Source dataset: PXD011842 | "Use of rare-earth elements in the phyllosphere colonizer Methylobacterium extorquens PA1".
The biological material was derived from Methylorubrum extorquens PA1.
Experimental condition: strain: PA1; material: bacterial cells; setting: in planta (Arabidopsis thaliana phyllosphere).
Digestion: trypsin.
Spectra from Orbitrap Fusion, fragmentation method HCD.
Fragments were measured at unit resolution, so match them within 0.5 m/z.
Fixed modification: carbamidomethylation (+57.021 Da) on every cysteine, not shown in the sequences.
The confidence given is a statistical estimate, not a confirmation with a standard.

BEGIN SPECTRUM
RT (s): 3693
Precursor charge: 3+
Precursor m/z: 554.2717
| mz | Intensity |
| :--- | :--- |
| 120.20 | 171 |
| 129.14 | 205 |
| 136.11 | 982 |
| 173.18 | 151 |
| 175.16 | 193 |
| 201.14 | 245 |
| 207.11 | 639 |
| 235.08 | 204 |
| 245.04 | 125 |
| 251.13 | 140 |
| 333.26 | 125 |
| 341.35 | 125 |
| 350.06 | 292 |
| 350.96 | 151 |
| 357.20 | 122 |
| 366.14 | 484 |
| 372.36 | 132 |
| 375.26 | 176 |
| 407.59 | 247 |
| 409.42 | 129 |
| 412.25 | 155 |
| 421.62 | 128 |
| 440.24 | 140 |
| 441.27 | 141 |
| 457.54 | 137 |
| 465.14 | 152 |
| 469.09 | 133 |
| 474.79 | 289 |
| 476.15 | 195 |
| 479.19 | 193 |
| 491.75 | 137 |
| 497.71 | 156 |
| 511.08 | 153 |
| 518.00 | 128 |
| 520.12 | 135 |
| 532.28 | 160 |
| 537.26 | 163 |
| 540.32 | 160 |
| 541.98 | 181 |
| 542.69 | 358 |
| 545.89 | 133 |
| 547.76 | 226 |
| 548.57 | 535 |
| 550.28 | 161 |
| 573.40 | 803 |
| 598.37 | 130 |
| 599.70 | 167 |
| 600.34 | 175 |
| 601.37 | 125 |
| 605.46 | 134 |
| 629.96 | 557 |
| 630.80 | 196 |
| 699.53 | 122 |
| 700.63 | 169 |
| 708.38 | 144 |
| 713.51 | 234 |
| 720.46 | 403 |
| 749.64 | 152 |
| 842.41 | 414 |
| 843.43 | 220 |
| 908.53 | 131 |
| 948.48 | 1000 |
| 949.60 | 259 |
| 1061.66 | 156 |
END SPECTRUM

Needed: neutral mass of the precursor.
It is 1659.793 Da, since (m/z − 1.00728) × 3 gives that value.

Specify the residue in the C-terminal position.
Arginine, i.e. R.

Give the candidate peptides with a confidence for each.
YADIHLPMDETLSR (99%)

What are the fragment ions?
136.11 → imm(Y)
175.16 → y1
207.11 → a2
235.08 → b2
350.06 → b3
357.20 → b6^2+ or y3-H2O
375.26 → y3
474.79 → y8^2+
476.15 → y4
548.57 → precursor-H2O^3+
599.70 → y10^2+
600.34 → b5
605.46 → y5
700.63 → b12^2+
713.51 → b6
720.46 → y6
749.64 → y13^2+
948.48 → y8
949.60 → y8 M+1
1061.66 → y9

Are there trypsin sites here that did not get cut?
Missed cleavages: none.

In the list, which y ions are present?
y1, y3, y4, y5, y6, y8, y9, y10 and y13.